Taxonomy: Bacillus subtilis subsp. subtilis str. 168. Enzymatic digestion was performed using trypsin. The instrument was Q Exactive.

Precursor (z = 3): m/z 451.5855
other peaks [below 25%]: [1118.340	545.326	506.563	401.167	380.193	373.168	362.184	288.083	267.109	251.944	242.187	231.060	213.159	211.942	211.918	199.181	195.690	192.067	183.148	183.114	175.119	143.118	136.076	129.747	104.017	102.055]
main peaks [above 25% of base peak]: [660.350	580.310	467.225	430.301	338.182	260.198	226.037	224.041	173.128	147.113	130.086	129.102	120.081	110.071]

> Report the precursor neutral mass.
1351.735 Da, the result of (m/z minus 1.00728) times 3.

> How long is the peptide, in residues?
Residues: 12.

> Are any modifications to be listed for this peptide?
No, nothing to report.

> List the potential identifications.
1) SLHELLDDGILK (high)

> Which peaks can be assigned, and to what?
147.113: y1
260.198: y2
430.301: y4
545.326: y5
660.350: y6
338.182: b3
467.225: b4
580.310: b5
129.102: y1-18
130.086: y1-17
242.187: y2-18
183.114: b2-18
173.128: a2
231.060: int(DD)
267.109: int(HE)
288.083: int(DDG)
362.184: int(LHE-18)
380.193: int(LHE)
401.167: int(LDDG)
102.055: immonium E
110.071: immonium H

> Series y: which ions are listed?
y1, y2, y4, y5 and y6.

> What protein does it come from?
Replication termination protein (rtp, P0CI76), residues 60 to 71.